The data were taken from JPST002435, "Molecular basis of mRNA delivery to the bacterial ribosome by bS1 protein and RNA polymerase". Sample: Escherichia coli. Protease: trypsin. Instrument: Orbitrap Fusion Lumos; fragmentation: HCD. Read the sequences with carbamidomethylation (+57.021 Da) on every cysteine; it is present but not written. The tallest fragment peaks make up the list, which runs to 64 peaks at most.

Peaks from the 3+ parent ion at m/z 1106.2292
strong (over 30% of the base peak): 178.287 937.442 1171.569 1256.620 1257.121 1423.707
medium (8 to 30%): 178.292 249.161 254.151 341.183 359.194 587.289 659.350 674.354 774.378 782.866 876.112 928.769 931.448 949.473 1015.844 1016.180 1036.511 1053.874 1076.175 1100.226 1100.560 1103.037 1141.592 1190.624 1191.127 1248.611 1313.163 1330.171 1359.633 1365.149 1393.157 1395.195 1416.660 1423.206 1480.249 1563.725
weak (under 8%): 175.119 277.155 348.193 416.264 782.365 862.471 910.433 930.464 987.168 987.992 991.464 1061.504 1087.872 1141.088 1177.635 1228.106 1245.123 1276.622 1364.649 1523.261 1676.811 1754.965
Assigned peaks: 175.119 (y1); 249.161 (internal YI-CO); 254.151 (b3-H2O); 277.155 (internal YI); 341.183 (b4-H2O); 359.194 (b4); 416.264 (y3); 587.289 (y9++); 659.350 (y5); 674.354 (b7-H2O); 774.378 (y6); 782.365 (y13++); 782.866 (y13++ isotope); 862.471 (b9); 931.448 (y16++); 937.442 (y7); 987.992 (y17++); 1015.844 (y27+++); 1016.180 (y27+++ isotope); 1036.511 (y8); 1100.226 (prec-H2O+++); 1100.560 (prec-NH3+++); 1103.037 (y19++); 1141.088 (b22++); 1141.592 (b22++ isotope); 1171.569 (y20++); 1190.624 (b23++); 1191.127 (b23++ isotope); 1228.106 (y21++); 1256.620 (y22++); 1257.121 (y22++ isotope); 1313.163 (y23++); 1359.633 (y11); 1416.660 (y12); 1423.206 (y25++); 1423.707 (y25++ isotope); 1523.261 (y27++); 1563.725 (y13); 1676.811 (y14)
ID: ASISLGYIGIHETINALFGGEHVYDNEQLR (secure)
Elemental formula: C148H226N40O47
Theoretical neutral mass: 3315.6524 Da
Backbone bonds with an ion: 21 of 29
Taxon: Escherichia coli
Measured neutral mass: 3315.666 Da